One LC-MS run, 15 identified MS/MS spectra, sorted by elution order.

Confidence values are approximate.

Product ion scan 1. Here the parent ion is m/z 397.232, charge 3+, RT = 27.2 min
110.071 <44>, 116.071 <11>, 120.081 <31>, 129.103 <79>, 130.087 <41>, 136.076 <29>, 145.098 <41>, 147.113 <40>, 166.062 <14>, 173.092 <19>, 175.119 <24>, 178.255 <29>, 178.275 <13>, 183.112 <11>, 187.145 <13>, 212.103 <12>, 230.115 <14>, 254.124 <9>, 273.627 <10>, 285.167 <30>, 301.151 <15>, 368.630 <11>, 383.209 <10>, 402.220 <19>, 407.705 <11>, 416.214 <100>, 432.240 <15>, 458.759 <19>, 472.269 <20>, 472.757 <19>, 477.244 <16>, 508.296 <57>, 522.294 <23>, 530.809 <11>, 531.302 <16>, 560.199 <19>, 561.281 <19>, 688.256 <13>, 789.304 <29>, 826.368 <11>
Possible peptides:
1. RQFENRIVK, probability 0.99
Marked peaks:
| m/z | ion |
|---|---|
| 120.08 | Imm-F |
| 129.10 | y1-H2O |
| 130.09 | y1-NH3 |
| 147.11 | y1 |
| 285.17 | b2 |
| 407.71 | b6-NH3²⁺ |
| 416.21 | b6²⁺ |
| 432.24 | b3 |
| 472.76 | b7²⁺ |
| 508.30 | y8-H2O²⁺ |
| 522.29 | b8²⁺ |
| 561.28 | b4 |

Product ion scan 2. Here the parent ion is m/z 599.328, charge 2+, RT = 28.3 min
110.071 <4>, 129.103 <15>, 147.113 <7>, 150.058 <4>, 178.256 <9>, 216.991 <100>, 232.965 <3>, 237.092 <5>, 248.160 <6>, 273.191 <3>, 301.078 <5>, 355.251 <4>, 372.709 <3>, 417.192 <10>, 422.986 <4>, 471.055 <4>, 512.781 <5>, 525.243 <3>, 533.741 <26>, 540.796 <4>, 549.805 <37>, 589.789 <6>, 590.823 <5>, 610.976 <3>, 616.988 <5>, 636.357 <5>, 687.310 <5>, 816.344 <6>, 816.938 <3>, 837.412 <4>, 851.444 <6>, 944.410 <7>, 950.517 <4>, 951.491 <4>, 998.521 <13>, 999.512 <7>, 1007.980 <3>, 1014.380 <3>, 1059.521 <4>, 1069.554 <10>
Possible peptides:
1. KAFSQSSTLTK, probability 0.99
Marked peaks:
| m/z | ion |
|---|---|
| 129.10 | y1-H2O |
| 147.11 | y1 |
| 248.16 | y2 |
| 590.82 | p-NH3²⁺ |
| 636.36 | y6 |
| 837.41 | b8 |
| 851.44 | y8 |
| 998.52 | y9 |
| 1069.55 | y10 |

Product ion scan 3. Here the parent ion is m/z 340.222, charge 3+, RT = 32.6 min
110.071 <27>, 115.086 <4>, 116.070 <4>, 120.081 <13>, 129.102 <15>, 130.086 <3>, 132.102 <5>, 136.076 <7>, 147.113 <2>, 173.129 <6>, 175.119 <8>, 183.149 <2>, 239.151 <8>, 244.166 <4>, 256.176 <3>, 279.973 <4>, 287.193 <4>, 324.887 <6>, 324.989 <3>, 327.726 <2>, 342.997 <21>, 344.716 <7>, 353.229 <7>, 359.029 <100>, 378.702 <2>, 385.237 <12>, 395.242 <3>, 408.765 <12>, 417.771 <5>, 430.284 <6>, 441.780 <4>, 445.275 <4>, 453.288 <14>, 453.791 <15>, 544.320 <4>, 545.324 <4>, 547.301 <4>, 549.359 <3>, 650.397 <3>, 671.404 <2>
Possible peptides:
1. VRLYRKAL, probability 0.99
Marked peaks:
| m/z | ion |
|---|---|
| 120.08 | b2-NH3²⁺ |
| 132.10 | y1 |
| 136.08 | Imm-Y |
| 239.15 | b2-NH3 |
| 256.18 | b2 |
| 344.72 | b5²⁺ |
| 408.77 | b6²⁺ |
| 650.40 | y5 |
| 671.40 | b5-NH3 |

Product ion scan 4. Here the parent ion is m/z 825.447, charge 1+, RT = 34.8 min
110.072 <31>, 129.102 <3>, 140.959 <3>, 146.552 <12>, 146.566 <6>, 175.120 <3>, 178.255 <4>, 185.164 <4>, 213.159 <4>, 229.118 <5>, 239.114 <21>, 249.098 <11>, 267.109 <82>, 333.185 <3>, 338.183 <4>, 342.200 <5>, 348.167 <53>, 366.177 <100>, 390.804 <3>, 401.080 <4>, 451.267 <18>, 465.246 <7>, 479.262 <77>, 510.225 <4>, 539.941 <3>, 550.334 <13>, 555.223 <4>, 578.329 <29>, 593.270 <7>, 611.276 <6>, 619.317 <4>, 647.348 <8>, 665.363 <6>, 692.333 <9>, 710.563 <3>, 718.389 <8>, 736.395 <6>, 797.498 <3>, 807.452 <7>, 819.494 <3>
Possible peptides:
1. HEVIVSAA, probability 0.99
Marked peaks:
| m/z | ion |
|---|---|
| 110.07 | Imm-H |
| 185.16 | internal-VI-CO |
| 213.16 | internal-VI |
| 229.12 | internal-EV |
| 239.11 | a2 |
| 267.11 | b2 |
| 338.18 | a3 |
| 342.20 | internal-EVI |
| 366.18 | b3 |
| 451.27 | a4 |
| 479.26 | b4 |
| 550.33 | a5 |
| 578.33 | b5 |
| 647.35 | b6-H2O |
| 665.36 | b6 |
| 718.39 | b7-H2O |
| 736.40 | b7 |

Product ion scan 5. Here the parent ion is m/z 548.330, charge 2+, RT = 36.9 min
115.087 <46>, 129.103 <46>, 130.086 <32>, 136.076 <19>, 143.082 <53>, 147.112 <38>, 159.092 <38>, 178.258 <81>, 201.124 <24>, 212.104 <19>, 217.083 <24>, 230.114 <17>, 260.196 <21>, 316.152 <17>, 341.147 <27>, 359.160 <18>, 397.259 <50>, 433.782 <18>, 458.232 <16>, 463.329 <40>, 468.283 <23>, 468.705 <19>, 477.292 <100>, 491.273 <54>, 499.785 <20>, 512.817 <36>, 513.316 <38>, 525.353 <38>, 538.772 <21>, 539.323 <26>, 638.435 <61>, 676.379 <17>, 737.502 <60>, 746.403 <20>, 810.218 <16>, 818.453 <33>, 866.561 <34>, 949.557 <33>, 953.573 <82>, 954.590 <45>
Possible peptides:
1. AASEVLKHLK, probability 0.99
Marked peaks:
| m/z | ion |
|---|---|
| 115.09 | a2 |
| 129.10 | y1-H2O |
| 130.09 | y1-NH3 |
| 143.08 | b2 |
| 147.11 | y1 |
| 212.10 | b3-H2O |
| 217.08 | internal-SE |
| 230.11 | b3 |
| 260.20 | y2 |
| 316.15 | internal-SEV |
| 341.15 | b4-H2O |
| 359.16 | b4 |
| 397.26 | y3 |
| 433.78 | y7²⁺ |
| 458.23 | b5 |
| 468.28 | y8-H2O²⁺ |
| 477.29 | y8²⁺ |
| 512.82 | y9²⁺ |
| 513.32 | y9²⁺ M+1 |
| 525.35 | y4 |
| 539.32 | p-H2O²⁺ |
| 638.44 | y5 |
| 737.50 | y6 |
| 818.45 | b8-H2O |
| 866.56 | y7 |
| 949.56 | b9 |
| 953.57 | y8 |

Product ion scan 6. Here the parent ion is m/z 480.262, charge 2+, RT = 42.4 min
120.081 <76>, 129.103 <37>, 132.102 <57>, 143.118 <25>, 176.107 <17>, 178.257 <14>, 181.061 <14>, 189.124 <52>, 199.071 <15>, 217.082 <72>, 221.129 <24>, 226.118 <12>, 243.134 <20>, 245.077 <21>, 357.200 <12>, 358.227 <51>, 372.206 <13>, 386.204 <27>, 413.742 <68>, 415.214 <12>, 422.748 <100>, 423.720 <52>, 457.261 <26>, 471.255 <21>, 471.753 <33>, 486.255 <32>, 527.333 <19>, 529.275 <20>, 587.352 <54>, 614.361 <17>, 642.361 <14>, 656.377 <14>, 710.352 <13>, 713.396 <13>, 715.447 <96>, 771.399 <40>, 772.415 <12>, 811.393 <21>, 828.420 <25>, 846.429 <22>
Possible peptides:
1. DEKRLEGL, probability 0.99
Marked peaks:
| m/z | ion |
|---|---|
| 132.10 | y1 |
| 189.12 | y2 |
| 217.08 | a2 |
| 243.13 | internal-LE |
| 245.08 | b2 |
| 358.23 | y6²⁺ |
| 386.20 | b6²⁺ |
| 413.74 | y7-H2O²⁺ |
| 422.75 | y7²⁺ |
| 471.26 | p-H2O²⁺ |
| 471.75 | p-NH3²⁺ |
| 527.33 | internal-EKRL |
| 529.28 | b4 |
| 587.35 | y5 |
| 614.36 | a5 |
| 642.36 | b5 |
| 715.45 | y6 |
| 771.40 | b6 |
| 811.39 | b7-NH3 |
| 828.42 | b7 |

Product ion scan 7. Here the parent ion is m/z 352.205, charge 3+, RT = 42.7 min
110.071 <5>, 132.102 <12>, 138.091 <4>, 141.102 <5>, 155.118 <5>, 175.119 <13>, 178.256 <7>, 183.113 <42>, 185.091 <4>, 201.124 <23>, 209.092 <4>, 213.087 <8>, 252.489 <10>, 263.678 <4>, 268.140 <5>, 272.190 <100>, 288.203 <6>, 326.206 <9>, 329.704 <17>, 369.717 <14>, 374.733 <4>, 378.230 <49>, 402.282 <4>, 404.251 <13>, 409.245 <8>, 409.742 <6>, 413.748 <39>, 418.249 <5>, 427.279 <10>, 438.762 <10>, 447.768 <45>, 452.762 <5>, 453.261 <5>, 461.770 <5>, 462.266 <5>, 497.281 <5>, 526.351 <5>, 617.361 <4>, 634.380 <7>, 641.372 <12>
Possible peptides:
1. EVAPDVRLR, probability 0.99
Marked peaks:
| m/z | ion |
|---|---|
| 175.12 | y1 |
| 185.09 | internal-PD-CO |
| 201.12 | a2 |
| 213.09 | internal-PD |
| 252.49 | y6³⁺ |
| 263.68 | y4-NH3²⁺ |
| 272.19 | y4²⁺ |
| 288.20 | y2 |
| 329.70 | y5²⁺ |
| 369.72 | y6-NH3²⁺ |
| 378.23 | y6²⁺ |
| 413.75 | y7²⁺ |
| 427.28 | y3-NH3 |
| 526.35 | y4-NH3 |
| 641.37 | y5-NH3 |

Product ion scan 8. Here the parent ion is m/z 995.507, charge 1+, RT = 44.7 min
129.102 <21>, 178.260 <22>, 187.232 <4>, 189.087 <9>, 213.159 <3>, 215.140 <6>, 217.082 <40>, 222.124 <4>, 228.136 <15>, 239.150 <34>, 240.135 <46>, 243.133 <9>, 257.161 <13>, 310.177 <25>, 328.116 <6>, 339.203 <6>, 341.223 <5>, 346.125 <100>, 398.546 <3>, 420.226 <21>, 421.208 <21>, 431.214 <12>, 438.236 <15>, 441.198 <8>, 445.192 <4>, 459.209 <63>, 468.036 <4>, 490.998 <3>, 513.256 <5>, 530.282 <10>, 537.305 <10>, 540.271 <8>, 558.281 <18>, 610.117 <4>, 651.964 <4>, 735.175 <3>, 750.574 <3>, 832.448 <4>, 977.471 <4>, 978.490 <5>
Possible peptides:
1. SEELVQKY, probability 0.99
Marked peaks:
| m/z | ion |
|---|---|
| 189.09 | a2 |
| 213.16 | internal-LV |
| 215.14 | internal-EL-CO |
| 217.08 | b2 |
| 228.14 | internal-VQ |
| 243.13 | internal-EL |
| 257.16 | internal-QK |
| 310.18 | y2 |
| 346.13 | b3 |
| 420.23 | y3-H2O |
| 431.21 | a4 |
| 438.24 | y3 |
| 441.20 | b4-H2O |
| 459.21 | b4 |
| 530.28 | a5 |
| 537.31 | y4 |
| 540.27 | b5-H2O |
| 558.28 | b5 |

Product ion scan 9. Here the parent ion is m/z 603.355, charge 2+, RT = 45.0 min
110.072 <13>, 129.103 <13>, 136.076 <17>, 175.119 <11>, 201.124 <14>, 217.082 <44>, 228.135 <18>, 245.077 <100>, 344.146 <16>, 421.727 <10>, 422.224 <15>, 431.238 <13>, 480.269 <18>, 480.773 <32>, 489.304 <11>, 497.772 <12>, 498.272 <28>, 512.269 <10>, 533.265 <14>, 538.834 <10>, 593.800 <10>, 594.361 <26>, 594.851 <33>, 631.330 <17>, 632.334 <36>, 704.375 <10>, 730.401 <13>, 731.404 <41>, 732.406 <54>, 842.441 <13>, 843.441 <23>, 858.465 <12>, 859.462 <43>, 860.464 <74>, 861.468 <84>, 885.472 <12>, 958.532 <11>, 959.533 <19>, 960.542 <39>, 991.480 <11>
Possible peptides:
1. EVYKELRLR, probability 0.90
Marked peaks:
| m/z | ion |
|---|---|
| 136.08 | Imm-Y |
| 175.12 | y1 |
| 201.12 | a2 |
| 489.30 | y7²⁺ |
| 538.83 | y8²⁺ |
| 594.85 | p-NH3²⁺ |

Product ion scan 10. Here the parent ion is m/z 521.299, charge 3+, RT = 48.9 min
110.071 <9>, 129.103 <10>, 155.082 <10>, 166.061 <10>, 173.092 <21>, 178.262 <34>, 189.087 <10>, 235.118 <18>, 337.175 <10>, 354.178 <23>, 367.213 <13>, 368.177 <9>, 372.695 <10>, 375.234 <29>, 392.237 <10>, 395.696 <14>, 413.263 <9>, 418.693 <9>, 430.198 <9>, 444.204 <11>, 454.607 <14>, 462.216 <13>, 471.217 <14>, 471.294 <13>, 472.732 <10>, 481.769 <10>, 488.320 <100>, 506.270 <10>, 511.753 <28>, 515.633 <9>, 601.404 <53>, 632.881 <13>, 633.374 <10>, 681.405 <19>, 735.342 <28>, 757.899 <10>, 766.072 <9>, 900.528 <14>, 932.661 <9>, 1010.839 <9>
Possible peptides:
1. EAPHVKNNAIISLR, probability 0.90
Marked peaks:
| m/z | ion |
|---|---|
| 110.07 | Imm-H |
| 173.09 | a2 |
| 235.12 | internal-PH |
| 375.23 | y3 |
| 454.61 | y12³⁺ |
| 471.29 | y4-NH3 |
| 472.73 | b9-NH3²⁺ |
| 488.32 | y4 |
| 601.40 | y5 |
| 632.88 | y11²⁺ |
| 681.41 | y12²⁺ |
| 900.53 | y8 |

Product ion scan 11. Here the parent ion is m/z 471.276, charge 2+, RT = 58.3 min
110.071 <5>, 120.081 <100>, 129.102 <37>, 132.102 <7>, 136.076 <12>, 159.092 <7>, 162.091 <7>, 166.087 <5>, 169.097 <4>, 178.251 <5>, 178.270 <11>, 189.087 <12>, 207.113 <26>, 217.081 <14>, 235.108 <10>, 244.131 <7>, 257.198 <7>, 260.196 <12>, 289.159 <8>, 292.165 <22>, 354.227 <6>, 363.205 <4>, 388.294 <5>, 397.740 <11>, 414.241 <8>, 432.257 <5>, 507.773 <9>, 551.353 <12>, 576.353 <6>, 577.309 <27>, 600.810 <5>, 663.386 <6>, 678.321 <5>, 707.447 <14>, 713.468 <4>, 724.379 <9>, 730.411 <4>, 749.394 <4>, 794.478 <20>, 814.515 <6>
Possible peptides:
1. FSGVYKKL, probability 0.99
Marked peaks:
| m/z | ion |
|---|---|
| 120.08 | Imm-F |
| 132.10 | y1 |
| 136.08 | Imm-Y |
| 207.11 | a2 |
| 235.11 | b2 |
| 244.13 | internal-SGV |
| 257.20 | internal-KK |
| 260.20 | y2 |
| 292.17 | internal-YK |
| 354.23 | y6²⁺ |
| 388.29 | y3 |
| 397.74 | y7²⁺ |
| 551.35 | y4 |
| 707.45 | y6 |
| 794.48 | y7 |

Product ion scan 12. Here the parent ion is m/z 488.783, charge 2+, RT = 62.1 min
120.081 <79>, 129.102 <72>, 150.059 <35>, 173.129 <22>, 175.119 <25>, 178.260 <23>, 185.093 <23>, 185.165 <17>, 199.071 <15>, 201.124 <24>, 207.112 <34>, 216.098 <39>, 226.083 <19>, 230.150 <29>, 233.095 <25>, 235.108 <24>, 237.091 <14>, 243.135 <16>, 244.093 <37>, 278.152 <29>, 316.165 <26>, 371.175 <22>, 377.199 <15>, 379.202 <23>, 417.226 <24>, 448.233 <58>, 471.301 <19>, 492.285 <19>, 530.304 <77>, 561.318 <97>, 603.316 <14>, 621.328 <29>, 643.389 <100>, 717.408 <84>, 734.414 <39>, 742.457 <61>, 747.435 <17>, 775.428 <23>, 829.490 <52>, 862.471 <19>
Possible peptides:
1. FSVILNQR, probability 0.99
Marked peaks:
| m/z | ion |
|---|---|
| 120.08 | Imm-F |
| 175.12 | y1 |
| 207.11 | a2 |
| 235.11 | b2 |
| 316.17 | b3-H2O |
| 530.30 | y4 |
| 643.39 | y5 |
| 742.46 | y6 |
| 829.49 | y7 |

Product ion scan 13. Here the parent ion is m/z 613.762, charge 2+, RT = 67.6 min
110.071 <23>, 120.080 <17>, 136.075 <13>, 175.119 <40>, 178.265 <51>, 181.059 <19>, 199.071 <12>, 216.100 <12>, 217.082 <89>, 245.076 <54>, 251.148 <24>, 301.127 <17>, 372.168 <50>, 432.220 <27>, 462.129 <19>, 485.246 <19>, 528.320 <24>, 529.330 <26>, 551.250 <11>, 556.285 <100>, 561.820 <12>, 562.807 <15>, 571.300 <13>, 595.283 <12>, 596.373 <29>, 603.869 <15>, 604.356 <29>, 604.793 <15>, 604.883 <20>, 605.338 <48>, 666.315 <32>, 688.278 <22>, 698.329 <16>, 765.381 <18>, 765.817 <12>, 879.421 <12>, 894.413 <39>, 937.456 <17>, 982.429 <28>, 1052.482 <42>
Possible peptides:
1. DECNVAYHIY, probability 0.99
Marked peaks:
| m/z | ion |
|---|---|
| 110.07 | Imm-H |
| 136.08 | Imm-Y |
| 217.08 | a2 |
| 245.08 | b2 |
| 432.22 | y3 |
| 462.13 | b4 |
| 485.25 | internal-AYHI |
| 595.28 | y4 |
| 666.32 | y5 |
| 765.38 | y6 |
| 879.42 | y7 |
| 982.43 | y8 |

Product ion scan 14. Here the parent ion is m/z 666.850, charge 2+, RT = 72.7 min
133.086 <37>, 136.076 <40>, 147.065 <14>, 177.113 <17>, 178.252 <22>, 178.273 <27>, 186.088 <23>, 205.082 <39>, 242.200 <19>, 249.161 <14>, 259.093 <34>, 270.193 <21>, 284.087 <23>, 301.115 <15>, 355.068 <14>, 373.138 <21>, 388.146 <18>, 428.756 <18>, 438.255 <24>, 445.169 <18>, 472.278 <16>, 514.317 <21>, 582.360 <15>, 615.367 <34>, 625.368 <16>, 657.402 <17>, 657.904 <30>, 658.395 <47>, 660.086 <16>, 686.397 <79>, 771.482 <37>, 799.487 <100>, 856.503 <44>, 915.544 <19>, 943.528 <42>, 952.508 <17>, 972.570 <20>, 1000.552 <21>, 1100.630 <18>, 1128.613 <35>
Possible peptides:
1. RLPFTALGSGQDA, probability 0.99
Marked peaks:
| m/z | ion |
|---|---|
| 186.09 | internal-GQ |
| 205.08 | y2 |
| 242.20 | a2 |
| 270.19 | b2 |
| 301.12 | internal-GQD |
| 373.14 | y4-NH3 |
| 388.15 | internal-SGQD |
| 428.76 | b8²⁺ |
| 472.28 | b9²⁺ |
| 514.32 | b4 |
| 615.37 | b5 |
| 686.40 | b6 |
| 799.49 | b7 |
| 856.50 | b8 |
| 915.54 | a9 |
| 943.53 | b9 |
| 972.57 | a10 |
| 1000.55 | b10 |
| 1100.63 | a11 |
| 1128.61 | b11 |

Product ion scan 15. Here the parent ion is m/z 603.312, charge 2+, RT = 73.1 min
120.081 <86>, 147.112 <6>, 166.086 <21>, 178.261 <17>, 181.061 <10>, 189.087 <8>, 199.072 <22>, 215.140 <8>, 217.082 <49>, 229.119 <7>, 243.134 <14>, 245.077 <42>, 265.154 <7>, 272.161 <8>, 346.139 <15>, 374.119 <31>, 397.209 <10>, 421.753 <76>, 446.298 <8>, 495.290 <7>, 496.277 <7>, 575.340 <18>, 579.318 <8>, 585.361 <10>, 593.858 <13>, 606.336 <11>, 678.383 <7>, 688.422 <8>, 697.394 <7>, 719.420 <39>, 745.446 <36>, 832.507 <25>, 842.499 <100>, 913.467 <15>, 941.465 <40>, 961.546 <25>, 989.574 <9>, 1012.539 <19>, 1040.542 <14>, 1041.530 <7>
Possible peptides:
1. DEEIIRGQVF, probability 0.99
Marked peaks:
| m/z | ion |
|---|---|
| 120.08 | Imm-F |
| 166.09 | y1 |
| 215.14 | internal-EI-CO |
| 217.08 | a2 |
| 243.13 | internal-EI |
| 245.08 | b2 |
| 265.15 | y2 |
| 374.12 | b3 |
| 606.34 | y5 |
| 719.42 | y6 |
| 832.51 | y7 |
| 913.47 | a8 |
| 941.47 | b8 |
| 961.55 | y8 |
| 1012.54 | a9 |
| 1040.54 | b9 |

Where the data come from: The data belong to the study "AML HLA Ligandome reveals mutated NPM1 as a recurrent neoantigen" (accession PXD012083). Species of origin: Homo sapiens. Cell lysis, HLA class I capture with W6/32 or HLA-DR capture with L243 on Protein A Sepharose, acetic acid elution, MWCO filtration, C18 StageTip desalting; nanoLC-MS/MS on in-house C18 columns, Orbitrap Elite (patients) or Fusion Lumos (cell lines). Sample conditions: clinical group: acute myeloid leukemia; extract: HLA-bound peptides (immunoprecipitation). A protease was not used on the sample before the peptides were measured. Which fragmentation method? HCD.